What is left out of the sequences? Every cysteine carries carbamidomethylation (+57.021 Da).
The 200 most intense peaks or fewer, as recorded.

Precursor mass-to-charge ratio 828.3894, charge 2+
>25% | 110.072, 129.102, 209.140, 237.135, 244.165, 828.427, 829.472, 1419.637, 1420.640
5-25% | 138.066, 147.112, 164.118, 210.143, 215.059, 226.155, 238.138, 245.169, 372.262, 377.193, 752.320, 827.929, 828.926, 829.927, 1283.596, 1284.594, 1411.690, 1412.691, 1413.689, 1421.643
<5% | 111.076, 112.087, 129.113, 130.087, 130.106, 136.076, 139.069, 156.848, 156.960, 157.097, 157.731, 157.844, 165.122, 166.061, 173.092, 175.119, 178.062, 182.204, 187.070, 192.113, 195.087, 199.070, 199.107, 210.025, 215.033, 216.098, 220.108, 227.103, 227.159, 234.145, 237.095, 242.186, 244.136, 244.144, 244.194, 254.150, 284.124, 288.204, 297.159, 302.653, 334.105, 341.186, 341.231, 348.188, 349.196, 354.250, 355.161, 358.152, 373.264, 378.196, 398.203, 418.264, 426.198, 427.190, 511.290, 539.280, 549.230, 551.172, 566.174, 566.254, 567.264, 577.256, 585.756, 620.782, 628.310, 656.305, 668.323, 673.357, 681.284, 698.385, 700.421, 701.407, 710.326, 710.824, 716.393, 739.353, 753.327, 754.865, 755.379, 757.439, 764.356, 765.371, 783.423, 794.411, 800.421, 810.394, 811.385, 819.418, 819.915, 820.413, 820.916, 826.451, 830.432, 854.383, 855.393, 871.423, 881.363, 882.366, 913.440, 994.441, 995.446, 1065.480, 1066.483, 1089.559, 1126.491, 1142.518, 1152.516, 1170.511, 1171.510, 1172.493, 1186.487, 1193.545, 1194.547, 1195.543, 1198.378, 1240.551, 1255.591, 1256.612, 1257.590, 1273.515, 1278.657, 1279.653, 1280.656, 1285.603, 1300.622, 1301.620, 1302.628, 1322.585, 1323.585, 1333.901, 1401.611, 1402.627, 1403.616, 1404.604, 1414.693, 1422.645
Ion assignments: 147.112 y1+; 234.145 y2+; 348.188 y3+; 566.254 y4+; 681.284 y5+; 752.320 y6+; 881.363 y7+; 994.441 y8+; 1065.480 y9+; 1193.545 y11+; 1322.585 y12+; 1419.637 y13+; 710.326 y13++; 237.135 b2+; 129.102 y1-H2O+; 130.087 y1-NH3+; 549.230 y4-NH3+; 209.140 a2+; 187.070 int. EG; 199.107 int. PE-CO; 227.103 int. PE; 284.124 int. PEG; 334.105 int. DW[+31.9898]; 355.161 int. PEGA; 426.198 int. PEGAA; 539.280 int. PEGAAL; 110.072 Imm-H; 111.076 Imm-H iso1; 130.106 y1-H2O+ iso1; 210.143 a2+ iso1; 238.138 b2+ iso1; 710.824 y13++ iso1; 753.327 y6+ iso1; 882.366 y7+ iso1; 995.446 y8+ iso1; 1066.483 y9+ iso1; 1194.547 y11+ iso1; 1195.543 y11+ iso2; 1323.585 y12+ iso1; 1420.640 y13+ iso1; 1421.643 y13+ iso2; 1422.645 y13+ iso3
ID: HVPEGAALEADW[+31.9898]NSK
Estimated probability: 90%
Mods: dioxidation on W12; Formula: C71H106N20O26; Monoisotopic mass: 1654.7587 Da; Error: +3.3 ppm; Intensity explained: 51%; Bond coverage: 12 of 14; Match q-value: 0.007; Source protein: transketolase (LOC100837200, I1H1V5); Organism: Brachypodium distachyon; Order taken from the database: H1-V2, G5-A6

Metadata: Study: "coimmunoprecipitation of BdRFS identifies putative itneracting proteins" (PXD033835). Taxonomy: Brachypodium distachyon. The study looks for proteins that interact with the Brachypodium distachyon Regulator of Stress and Flowering protein (BdRFS) in healthy leaf tissue. An N-terminally His-SUMO-tagged BdRFS, truncated by its first 45 residues to make it soluble, was used as bait for co-immunoprecipitation, and the eluted proteins were identified by LC-MS/MS. Experimental condition: material: leaf; health: healthy; extract: co-immunoprecipitation eluate, in-gel trypsin digest. Digestion was done with trypsin. Setup: Q Exactive HF, HCD.